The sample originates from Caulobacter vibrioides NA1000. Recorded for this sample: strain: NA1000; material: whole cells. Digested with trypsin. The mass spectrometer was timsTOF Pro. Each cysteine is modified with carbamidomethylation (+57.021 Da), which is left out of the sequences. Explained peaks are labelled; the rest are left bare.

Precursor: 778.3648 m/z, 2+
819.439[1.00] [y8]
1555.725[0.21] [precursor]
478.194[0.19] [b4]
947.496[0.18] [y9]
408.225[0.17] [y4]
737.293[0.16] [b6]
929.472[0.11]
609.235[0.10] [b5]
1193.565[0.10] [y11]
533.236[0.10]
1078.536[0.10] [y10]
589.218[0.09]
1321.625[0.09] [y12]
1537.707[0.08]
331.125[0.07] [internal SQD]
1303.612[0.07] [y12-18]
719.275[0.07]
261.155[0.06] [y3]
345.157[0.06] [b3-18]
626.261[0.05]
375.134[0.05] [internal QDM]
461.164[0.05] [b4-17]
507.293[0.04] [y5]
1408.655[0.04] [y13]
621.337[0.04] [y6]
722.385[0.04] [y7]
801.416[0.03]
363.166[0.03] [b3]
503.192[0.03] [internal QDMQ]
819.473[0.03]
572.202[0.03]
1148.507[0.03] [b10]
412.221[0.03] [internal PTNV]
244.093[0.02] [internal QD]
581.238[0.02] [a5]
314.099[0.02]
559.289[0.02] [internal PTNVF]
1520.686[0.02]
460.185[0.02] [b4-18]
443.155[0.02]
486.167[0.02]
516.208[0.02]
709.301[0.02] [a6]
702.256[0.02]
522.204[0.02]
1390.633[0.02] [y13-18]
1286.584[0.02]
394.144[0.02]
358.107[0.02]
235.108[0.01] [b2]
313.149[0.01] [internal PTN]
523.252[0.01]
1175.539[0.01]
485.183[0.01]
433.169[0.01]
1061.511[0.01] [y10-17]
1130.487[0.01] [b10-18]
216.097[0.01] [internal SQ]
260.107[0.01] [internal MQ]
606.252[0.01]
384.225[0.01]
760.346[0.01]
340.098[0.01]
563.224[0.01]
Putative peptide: FSQDMQPTNVFGGK
ID confidence: firm, 99%
Theoretical neutral mass: 1554.7137 Da
Precursor mass error: +0.9 ppm
Explained intensity: 78%
Backbone bonds with an ion: 11 of 13
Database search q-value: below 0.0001
Source protein: TonB-dependent receptor (CCNA_00210, A0A0H3C4Q2)
Residues: 425-438
Organism: Caulobacter vibrioides
Neutral mass: 1554.715 Da
Residues the ladder does not order: G12-K14